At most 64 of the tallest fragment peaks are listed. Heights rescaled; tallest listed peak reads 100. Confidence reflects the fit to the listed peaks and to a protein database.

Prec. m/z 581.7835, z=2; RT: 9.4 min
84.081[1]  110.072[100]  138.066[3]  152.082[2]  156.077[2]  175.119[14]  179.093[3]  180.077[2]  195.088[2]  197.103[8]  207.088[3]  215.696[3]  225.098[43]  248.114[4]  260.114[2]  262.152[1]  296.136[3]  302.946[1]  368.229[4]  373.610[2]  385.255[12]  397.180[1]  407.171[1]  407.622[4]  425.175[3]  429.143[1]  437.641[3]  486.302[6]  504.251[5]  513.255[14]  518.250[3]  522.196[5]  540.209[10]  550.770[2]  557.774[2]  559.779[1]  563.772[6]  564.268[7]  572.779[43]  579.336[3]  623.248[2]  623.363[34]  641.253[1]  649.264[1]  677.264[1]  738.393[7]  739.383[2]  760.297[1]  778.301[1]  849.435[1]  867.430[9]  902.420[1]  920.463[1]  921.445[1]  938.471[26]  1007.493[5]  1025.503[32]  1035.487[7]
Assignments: 110.07 (imm H) | 175.12 (y1+) | 197.10 (a2+) | 207.09 (b2-H2O+) | 225.10 (b2+) | 296.14 (b3+) | 368.23 (y3-NH3+) | 385.26 (y3+) | 397.18 (a4+) | 407.17 (b4-H2O+) | 425.18 (b4+) | 486.30 (y4+) | 504.25 (y9-H2O++) | 513.26 (y9++) | 522.20 (b5-H2O+) | 540.21 (b5+) | 572.78 (p-H2O++) | 623.36 (y5+) | 677.26 (b6+) | 738.39 (y6+) | 760.30 (b7-H2O+) | 867.43 (y7+) | 920.46 (y8-H2O+) | 921.45 (y8-NH3+) | 938.47 (y8+) | 1007.49 (y9-H2O+) | 1025.50 (y9+)
Candidate sequences:
- HSAEDHTPLR (99%)
Modified residues: none; Theoretical neutral mass: 1161.5527 Da; Share of listed intensity explained: 84%; Bond coverage: 8 of 9; Protein: 2-oxoglutarate dehydrogenase, E1 component (SucA) (sucA, Q0RD67); Protein positions: 980-989; Species: Frankia alni; Precursor neutral mass: 1161.552 Da; Order not fixed by the main ion series: P8-L9

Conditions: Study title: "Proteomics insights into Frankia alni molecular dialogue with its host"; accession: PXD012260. Sample species: Frankia alni ACN14a. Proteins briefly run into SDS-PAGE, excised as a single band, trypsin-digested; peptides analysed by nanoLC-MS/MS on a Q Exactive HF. Recorded for this sample: strain: ACN14a. The peptides result from digestion with trypsin.